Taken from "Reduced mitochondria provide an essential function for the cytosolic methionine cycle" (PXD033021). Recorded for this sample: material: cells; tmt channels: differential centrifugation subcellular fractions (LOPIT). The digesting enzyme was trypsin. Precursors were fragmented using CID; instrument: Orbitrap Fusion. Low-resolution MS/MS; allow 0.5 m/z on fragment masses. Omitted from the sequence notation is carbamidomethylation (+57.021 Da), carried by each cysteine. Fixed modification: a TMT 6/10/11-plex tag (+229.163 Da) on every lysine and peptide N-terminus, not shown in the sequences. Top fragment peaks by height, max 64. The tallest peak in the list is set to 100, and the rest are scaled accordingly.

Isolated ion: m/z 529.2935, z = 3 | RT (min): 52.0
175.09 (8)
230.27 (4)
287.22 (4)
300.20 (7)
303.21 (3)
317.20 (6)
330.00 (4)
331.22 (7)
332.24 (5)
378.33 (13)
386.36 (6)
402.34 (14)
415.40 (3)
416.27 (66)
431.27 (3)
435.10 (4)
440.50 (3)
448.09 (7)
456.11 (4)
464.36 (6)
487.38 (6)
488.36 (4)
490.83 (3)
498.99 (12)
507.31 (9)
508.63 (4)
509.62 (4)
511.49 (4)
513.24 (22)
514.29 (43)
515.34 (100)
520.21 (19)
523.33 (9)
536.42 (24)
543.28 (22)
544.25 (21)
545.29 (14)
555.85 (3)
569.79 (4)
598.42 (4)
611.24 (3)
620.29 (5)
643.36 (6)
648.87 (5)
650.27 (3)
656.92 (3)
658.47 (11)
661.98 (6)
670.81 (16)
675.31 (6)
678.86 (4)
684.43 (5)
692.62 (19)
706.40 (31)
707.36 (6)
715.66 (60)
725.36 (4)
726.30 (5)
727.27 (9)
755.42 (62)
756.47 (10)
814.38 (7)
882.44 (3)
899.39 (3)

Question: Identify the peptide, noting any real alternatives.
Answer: GVECRPPLTTAR
Match confidence: 0.99

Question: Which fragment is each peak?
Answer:
ion	m/z
b3	515.34
b5++	416.27
y7	755.42
b11++	706.40
y9++	536.42
b7++	513.24
y5-H2O	543.28
b10++	670.81
y7++	378.33
y6	658.47
y7 M+1	756.47
p-H2O+++	523.33
y1	175.09
b5-NH3	814.38
b2	386.36
a3	487.38
b4	675.31
b8++	569.79
b1	287.22
y4-NH3	431.27

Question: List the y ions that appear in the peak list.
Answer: y1, y6, y7 and y9.

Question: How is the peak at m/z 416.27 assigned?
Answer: m/z 416.27 is labelled b5++, which refers to the first 5 residues (GVECR), charge 2+.